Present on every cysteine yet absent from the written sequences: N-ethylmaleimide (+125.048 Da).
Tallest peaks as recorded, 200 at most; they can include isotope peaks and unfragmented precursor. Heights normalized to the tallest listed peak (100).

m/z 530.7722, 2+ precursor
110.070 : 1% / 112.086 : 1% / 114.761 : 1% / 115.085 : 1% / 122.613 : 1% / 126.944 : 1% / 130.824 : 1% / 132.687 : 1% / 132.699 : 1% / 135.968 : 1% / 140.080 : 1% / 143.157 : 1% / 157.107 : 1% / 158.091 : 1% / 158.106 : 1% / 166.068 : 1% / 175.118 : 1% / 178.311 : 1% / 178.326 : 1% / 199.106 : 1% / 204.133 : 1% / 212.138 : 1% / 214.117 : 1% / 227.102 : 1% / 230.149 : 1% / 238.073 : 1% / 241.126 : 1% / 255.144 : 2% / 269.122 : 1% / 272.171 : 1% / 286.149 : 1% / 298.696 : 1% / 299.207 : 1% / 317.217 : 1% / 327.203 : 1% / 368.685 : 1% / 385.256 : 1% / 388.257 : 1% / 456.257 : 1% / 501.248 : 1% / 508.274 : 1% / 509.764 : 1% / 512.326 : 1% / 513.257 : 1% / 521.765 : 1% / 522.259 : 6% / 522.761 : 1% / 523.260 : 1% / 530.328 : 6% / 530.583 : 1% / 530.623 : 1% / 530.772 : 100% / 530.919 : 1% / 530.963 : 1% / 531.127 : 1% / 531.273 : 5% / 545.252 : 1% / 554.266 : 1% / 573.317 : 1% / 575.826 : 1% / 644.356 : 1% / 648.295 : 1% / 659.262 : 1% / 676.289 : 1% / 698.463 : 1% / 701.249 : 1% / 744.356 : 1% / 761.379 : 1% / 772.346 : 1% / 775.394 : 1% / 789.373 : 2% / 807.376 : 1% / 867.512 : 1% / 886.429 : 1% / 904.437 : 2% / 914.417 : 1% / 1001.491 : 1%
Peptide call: REMAGMIPR
Conf.: 0.99
Molecular formula: C43H77N15O12S2
Calculated monoisotopic mass: 1059.5318 Da
Precursor mass error: -1.8 ppm
Share of listed intensity explained: 86%
Bonds covered: 8 of 8
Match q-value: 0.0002
Measured neutral mass: 1059.530 Da
Identified fragments:
precursor++	530.77
precursor-NH3++	522.26
b7+	789.37
y2-NH3+	255.14
y8+	904.44
a7+	761.38
b6+	676.29
y1+	175.12
y7+	775.39
y2+	272.17
b8+	886.43
precursor-H2O++	521.77
y1-H2O+	157.11
y6+	644.36
precursor-NH3++ 13C2	523.26
precursor-NH3++ 13C	522.76
b5+	545.25
a6+	648.30
y5+	573.32
y1-NH3+	158.09
b2-NH3+	269.12
b7-NH3+	772.35
imm R-NH3	112.09
b2+	286.15
b6-NH3+	659.26
y3+	385.26

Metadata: Species listed for the study: Yarrowia lipolytica and Rhodotorula toruloides. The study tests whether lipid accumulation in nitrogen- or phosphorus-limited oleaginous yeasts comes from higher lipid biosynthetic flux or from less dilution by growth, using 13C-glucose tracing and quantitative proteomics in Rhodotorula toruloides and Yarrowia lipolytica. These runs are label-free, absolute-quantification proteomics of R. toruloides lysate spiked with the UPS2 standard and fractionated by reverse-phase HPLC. Conditions of this sample: strain: IFO0880; material: cells; method: label-free data-dependent acquisition, Orbitrap Fusion Lumos. The digestion used trypsin. Fragmented using HCD.